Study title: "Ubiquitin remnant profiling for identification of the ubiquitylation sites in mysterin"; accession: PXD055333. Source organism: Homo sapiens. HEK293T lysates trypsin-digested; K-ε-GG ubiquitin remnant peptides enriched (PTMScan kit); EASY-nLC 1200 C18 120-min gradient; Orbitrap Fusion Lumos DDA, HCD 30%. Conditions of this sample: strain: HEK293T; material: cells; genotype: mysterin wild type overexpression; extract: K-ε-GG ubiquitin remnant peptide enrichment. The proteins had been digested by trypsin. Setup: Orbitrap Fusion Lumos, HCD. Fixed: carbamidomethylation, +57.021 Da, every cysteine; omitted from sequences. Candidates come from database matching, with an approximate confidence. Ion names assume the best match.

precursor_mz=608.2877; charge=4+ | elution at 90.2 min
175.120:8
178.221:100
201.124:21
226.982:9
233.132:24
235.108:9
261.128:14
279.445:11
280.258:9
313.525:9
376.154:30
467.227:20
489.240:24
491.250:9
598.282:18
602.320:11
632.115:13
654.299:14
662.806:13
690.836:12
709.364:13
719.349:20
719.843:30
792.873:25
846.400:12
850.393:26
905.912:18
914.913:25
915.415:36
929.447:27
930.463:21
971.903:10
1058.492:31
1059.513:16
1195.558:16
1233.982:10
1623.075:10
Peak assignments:
175.120: y1
233.132: a2
261.128: b2
376.154: b3
467.227: y3
489.240: b4
598.282: y8²⁺
602.320: b5
654.299: y9-NH3²⁺
662.806: y9²⁺
709.364: y4
719.349: y10²⁺
792.873: y11²⁺
846.400: b7
850.393: y12²⁺
905.912: y13-H2O²⁺
914.913: y13²⁺
915.415: y13²⁺ M+1
929.447: y6
1058.492: y7
1195.558: y8
Candidates:
1) M[Oxidation]LDLLEDFLEHEGYK[GG]YER [99%]
Mass error: +0.3 ppm
Share of listed intensity explained: 59%
Cleavages seen: 14 of 17
Protein match: Chromodomain-helicase-DNA-binding protein 4 (CHD4, Q14839)
Precursor neutral mass: 2429.122 Da
Residues whose order the peaks leave open: M1-L2, G13-Y14, Y16-E17